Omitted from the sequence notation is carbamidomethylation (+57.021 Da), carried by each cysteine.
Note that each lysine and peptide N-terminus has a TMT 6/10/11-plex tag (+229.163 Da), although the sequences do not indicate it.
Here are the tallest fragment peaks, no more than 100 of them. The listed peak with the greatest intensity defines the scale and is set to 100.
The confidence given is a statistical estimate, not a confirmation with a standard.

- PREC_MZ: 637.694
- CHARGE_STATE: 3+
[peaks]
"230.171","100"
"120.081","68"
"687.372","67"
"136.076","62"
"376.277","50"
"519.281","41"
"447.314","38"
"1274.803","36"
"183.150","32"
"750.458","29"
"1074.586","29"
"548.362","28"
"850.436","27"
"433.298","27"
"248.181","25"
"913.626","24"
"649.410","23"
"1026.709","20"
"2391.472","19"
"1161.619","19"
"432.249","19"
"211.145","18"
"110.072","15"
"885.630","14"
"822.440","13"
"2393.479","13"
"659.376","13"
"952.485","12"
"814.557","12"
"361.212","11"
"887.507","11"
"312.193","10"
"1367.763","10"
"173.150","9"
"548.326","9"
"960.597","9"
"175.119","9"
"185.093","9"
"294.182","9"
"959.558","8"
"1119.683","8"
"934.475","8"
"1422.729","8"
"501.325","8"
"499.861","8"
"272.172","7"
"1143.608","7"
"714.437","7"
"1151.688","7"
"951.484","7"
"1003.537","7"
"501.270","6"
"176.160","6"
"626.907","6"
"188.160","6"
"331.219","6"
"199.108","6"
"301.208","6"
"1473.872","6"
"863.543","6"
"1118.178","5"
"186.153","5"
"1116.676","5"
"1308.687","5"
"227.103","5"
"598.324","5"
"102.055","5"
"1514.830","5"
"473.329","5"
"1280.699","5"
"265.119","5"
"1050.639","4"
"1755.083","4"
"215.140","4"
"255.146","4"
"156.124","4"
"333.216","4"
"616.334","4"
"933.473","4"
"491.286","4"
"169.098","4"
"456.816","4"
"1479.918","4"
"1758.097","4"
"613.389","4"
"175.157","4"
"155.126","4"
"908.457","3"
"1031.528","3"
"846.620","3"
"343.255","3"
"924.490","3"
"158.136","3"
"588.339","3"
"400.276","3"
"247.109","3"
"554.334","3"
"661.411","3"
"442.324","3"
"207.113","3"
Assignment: MASPAYTPLTTTAK, 0.99
Calculated mass: 1910.0589 Da; Share of listed intensity explained: 48%; Bonds covered: 13 of 13; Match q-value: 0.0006; Protein's organism: Homo sapiens; Observed mass: 1910.060 Da; Order not fixed by the main ion series: none
Explained peaks: Imm-Y 136.08, tag ion 230.17, internal TPL-H2O 294.18, internal TPL 312.19, a1 333.22, b1 361.21, y1 376.28, b2 432.25, y2 447.31, a3 491.29, b3-H2O 501.27, b3 519.28, y3 548.36, a4 588.34, b4-H2O 598.32, b4 616.33, y4 649.41, a5 659.38, b5 687.37, y5 750.46, a6 822.44, b6 850.44, y6 863.54, b7-H2O 933.47, b7 951.48, y7 960.60, b9-H2O 1143.61, b9 1161.62

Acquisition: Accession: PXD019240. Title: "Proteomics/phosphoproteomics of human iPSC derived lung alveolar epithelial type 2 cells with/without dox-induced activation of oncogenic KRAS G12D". Organism: Homo sapiens. Conditions of this sample: strain: iPSC line with NKX2-1 GFP and SFTPC tdTomato reporters; material: iPSC-derived alveolar epithelial type 2 cells; genotype: doxycycline-inducible KRAS G12D in AAVS1; extract: whole proteome; tmt mix: doxycycline vs vehicle. Protease for the digest: trypsin. Data acquired on Q Exactive HF-X. Charge deconvolution was applied to those fragments whose charge was readable.